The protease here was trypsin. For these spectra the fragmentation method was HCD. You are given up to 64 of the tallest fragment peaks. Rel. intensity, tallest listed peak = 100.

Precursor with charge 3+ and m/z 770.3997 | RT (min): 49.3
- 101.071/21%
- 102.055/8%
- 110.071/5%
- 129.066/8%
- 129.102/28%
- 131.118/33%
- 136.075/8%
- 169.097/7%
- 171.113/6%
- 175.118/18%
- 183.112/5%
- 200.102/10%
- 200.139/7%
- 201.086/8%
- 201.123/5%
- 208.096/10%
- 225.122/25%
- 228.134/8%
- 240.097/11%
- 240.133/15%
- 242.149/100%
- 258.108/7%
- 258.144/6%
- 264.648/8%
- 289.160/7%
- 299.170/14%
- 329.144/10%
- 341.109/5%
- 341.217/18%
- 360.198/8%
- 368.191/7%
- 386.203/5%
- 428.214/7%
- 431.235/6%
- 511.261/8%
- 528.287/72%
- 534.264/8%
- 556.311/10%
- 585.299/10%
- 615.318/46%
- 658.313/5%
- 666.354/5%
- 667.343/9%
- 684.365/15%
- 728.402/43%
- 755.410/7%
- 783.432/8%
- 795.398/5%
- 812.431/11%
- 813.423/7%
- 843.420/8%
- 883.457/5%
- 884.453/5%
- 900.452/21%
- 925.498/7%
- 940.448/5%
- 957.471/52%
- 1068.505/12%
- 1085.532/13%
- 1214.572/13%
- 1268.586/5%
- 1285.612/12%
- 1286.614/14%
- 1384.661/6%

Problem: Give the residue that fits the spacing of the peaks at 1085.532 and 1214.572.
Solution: The gap amounts to 129.040; the matching residue is glutamate (E) at residue mass 129.043.

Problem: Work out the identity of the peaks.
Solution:
101.07	immonium Q
102.06	immonium E
169.10	internal-PA
171.11	internal-VA
175.12	y1
183.11	internal-LS-H2O
200.10	internal-AQ
200.14	internal-QV-CO
201.09	internal-AE
201.12	internal-LS
225.12	b2-NH3
228.13	internal-QV
240.10	internal-QE-H2O
240.13	internal-PAA
242.15	b2
258.11	internal-QE
258.14	internal-EK
264.65	y5(2+)
289.16	y2
299.17	internal-QVA
329.14	internal-AQE
341.22	b3
360.20	y3
368.19	internal-QEK-H2O
386.20	internal-QEK
428.21	internal-VAQE
431.24	y4
511.26	y5-NH3
528.29	y5
534.26	y11-H2O(2+)
615.32	y6
728.40	y7
843.42	y8
900.45	y9
925.50	b8
940.45	y10-NH3
957.47	y10
1068.51	y11-NH3
1085.53	y11
1214.57	y12
1268.59	y13-NH3
1285.61	y13
1286.61	y13+i

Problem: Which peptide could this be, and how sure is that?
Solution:
#1 IQVAQEKQVAEQGGDLSPAANR, near certain

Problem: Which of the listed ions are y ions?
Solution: y1, y2, y3, y4, y5, y6, y7, y8, y9, y10, y11, y12 and y13.

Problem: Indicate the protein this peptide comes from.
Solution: Serine/threonine-protein kinase 10 (STK10, O94804), residues 422 to 443.

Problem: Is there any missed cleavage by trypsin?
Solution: 1, namely after K7.